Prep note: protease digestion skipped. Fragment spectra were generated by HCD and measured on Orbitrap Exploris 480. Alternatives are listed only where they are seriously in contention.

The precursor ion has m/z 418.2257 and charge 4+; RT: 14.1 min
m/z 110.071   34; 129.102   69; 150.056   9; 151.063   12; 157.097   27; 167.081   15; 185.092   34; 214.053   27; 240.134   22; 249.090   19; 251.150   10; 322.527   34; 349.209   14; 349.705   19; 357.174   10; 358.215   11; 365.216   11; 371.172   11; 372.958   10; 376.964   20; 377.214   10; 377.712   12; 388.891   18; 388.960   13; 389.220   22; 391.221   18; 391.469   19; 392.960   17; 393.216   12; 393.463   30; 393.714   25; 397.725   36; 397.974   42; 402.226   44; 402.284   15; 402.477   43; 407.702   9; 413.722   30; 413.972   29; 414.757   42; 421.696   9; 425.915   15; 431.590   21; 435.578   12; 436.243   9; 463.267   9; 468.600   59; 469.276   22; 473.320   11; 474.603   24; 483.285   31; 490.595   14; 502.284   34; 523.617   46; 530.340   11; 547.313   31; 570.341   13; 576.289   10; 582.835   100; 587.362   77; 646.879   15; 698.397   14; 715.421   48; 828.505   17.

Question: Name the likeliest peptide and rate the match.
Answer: TM[+15.9949]EKAGAHLQGGAKRV
Estimated confidence: firm, 99%

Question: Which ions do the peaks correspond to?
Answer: 110.071 [Imm-H], 185.092 [b2-CH4SO], 249.090 [b2], 251.150 [int. HL], 322.527 [y9+++], 349.705 [y7-NH3++], 358.215 [y7++], 365.216 [y11+++], 388.891 [y12+++], 402.226 [p-CH4SO++++], 402.284 [y3], 402.477 [p-CH4SO++++ isotope], 413.722 [p-H2O++++], 413.972 [p-NH3++++], 414.757 [y8++], 421.696 [b8++], 431.590 [y13+++], 473.320 [y4], 474.603 [y14+++], 483.285 [y9++], 523.617 [y15+++], 530.340 [y5], 547.313 [y11++], 570.341 [y6-NH3], 582.835 [y12++], 587.362 [y6], 646.879 [y13++], 698.397 [y7-NH3], 715.421 [y7], 828.505 [y8]

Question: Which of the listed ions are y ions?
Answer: y3, y4, y5, y6, y7, y8, y9, y11, y12, y13, y14 and y15.

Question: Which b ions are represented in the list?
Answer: b2 and b8.

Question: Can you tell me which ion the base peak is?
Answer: Ion y12++ is the peak at m/z 582.835: the last 12 residues (AGAHLQGGAKRV), charge 2+.